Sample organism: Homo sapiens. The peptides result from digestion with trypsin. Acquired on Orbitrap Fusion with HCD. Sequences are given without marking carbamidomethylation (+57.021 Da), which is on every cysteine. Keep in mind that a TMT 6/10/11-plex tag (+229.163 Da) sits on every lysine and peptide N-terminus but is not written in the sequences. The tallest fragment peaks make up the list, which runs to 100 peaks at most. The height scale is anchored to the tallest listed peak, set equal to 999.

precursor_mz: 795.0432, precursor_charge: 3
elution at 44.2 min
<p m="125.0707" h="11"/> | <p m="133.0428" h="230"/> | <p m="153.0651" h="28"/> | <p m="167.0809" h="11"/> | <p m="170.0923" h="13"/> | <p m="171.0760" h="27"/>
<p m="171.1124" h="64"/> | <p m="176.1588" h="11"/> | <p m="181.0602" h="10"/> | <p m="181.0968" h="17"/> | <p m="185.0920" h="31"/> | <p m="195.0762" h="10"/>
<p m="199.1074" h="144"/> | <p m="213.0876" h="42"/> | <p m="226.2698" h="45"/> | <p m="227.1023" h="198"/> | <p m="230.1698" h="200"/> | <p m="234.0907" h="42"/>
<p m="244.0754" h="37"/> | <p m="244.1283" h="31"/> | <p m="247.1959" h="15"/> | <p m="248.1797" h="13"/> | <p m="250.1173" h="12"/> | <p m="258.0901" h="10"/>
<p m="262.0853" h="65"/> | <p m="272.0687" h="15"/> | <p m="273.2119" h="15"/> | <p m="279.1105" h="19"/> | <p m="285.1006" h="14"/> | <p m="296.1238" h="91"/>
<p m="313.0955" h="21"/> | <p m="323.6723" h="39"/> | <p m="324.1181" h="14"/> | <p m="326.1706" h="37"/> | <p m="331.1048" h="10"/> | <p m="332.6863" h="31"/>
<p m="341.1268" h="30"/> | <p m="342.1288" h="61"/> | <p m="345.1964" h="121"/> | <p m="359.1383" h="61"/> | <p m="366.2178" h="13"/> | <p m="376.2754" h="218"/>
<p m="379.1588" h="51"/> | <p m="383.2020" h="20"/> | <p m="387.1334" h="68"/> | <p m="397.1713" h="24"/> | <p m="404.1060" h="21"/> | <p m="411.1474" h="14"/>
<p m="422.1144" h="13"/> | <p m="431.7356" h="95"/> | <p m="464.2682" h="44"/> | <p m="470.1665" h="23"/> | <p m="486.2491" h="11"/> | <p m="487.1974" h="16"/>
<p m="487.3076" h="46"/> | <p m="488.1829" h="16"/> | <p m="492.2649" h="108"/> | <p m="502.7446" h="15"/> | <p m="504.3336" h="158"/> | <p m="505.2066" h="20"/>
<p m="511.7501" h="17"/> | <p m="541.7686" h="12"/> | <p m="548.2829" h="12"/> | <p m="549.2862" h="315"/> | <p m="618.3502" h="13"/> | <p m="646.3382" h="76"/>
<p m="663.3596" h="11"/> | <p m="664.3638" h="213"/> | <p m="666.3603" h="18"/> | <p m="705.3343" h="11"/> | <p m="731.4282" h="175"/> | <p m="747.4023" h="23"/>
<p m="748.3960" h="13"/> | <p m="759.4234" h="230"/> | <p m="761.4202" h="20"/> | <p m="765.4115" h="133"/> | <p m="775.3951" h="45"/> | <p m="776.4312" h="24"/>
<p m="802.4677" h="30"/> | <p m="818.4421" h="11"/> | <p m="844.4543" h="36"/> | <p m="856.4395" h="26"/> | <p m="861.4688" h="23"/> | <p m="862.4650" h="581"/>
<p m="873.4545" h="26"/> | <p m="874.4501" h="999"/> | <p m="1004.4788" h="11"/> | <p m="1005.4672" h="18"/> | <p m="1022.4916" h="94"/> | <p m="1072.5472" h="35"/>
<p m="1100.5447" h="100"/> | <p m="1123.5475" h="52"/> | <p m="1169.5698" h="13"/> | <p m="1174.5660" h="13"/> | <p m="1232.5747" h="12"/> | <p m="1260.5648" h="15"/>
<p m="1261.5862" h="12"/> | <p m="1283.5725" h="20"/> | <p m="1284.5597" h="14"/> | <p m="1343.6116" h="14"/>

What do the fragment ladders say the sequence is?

In neutral form, the 3+ precursor at m/z 795.0432 has a mass of 2382.108 Da.

y ladder (C-terminus first), start = water + proton (19.018):
y1 376.2754: +357.2576 = K(+229.16)
y2 504.3336: +128.0582 = Q
y3 664.3638: +160.0302 = C(+57.02)
y4 765.4115: +101.0477 = T
y5 862.4650: +97.0535 = P
y6 1022.4916: +160.0266 = C(+57.02)
y7 1123.5475: +101.0559 = T
y8 1283.5725: +160.0250 = C(+57.02)
Last y -> MH+ (whole peptide): 1099.54 = an unassigned stretch

The b ladder begins at 1.007 (a proton) and is read from the N-terminus:
b1 345.1964: +344.1891 = D with the terminal +229.16
b2 492.2649: +147.0685 = F
b3 549.2862: +57.0213 = G
b4 646.3382: +97.0520 = P
b5 759.4234: +113.0852 = L/I
b6 874.4501: +115.0267 = D
b8 1100.5447: +226.0946 = a gap that fits E + P (order open)
b9 1260.5648: +160.0201 = C(+57.02)

Sequence with mass gaps: DFGPLD(226.0946 Da)CTCPTCQK. Any L could be I.

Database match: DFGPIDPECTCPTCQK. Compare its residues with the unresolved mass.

Gap 226.0946 -> PE (226.095)
Calculated mass 2382.106 Da; observed 2382.108 Da.

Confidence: 0.99
Peak annotations:
133.0428: Imm-C(cam)
171.1124: int(PT-CO)
181.0968: int(PT-H2O)
185.0920: int(DP-CO)
199.1074: int(PT)
213.0876: int(DP)
227.1023: int(PE)
230.1698: tag ion
234.0907: int(CT-CO)
244.0754: int(CT-H2O)
258.0901: int(CP)
262.0853: int(CT)
324.1181: int(DPE-H2O)
326.1706: int(PID)
332.6863: y3++
341.1268: int(TCP-H2O)
342.1288: int(DPE)
345.1964: b1
359.1383: int(TCP)
376.2754: y1
387.1334: int(PEC)
404.1060: int(CTC-H2O)
422.1144: int(CTC)
431.7356: y5++
464.2682: a2
487.1974: int(PTCQ)
487.3076: y2-NH3
488.1829: int(PECT)
492.2649: b2
502.7446: y6-H2O++
504.3336: y2
511.7501: y6++
549.2862: b3
646.3382: b4
664.3638: y3
731.4282: a5
747.4023: y4-H2O
759.4234: b5
765.4115: y4
844.4543: y5-H2O
856.4395: b6-H2O
862.4650: y5
874.4501: b6
1004.4788: y6-H2O
1005.4672: y6-NH3
1022.4916: y6
1072.5472: a8
1100.5447: b8
1123.5475: y7
1232.5747: a9
1260.5648: b9
1283.5725: y8
1343.6116: b10-H2O